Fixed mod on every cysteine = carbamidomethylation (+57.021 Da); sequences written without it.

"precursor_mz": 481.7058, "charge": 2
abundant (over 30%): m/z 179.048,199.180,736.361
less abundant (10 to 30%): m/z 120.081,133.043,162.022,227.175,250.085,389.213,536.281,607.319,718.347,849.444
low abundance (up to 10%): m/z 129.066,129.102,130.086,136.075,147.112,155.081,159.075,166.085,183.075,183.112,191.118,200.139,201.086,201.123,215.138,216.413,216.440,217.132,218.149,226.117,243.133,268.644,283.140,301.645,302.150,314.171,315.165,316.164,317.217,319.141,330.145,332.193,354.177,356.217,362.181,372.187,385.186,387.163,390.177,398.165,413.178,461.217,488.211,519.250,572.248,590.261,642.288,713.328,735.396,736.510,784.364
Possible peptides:
* DPQGPFAAC 95%
Mods: only the fixed ones | Elemental formula: C41H59N11O14S | Monoisotopic mass: 961.3964 Da | Precursor error: +0.7 ppm | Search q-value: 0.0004 | Measured neutral mass: 961.397 Da | Peptide ends: one end was not made by the enzyme | Order taken from the database: D1-G4, P5-F6
Peak annotations: 120.081 [imm F] | 133.043 [imm C(cam)] | 179.048 [y1] | 250.085 [y2] | 398.165 [b4] | 642.288 [b6] | 713.328 [b7] | 784.364 [b8]

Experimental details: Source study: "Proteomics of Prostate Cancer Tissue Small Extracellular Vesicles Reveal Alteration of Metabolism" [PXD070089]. Species sampled: Mus musculus. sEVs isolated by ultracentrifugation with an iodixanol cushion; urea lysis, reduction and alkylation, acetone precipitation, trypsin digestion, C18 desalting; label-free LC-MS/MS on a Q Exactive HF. The sample: material: prostate tissue small extracellular vesicles; extract: ultracentrifugation with iodixanol density cushion. Enzyme used for proteolysis: trypsin. The fragmentation method was HCD, and the measurements were made on Q Exactive HF.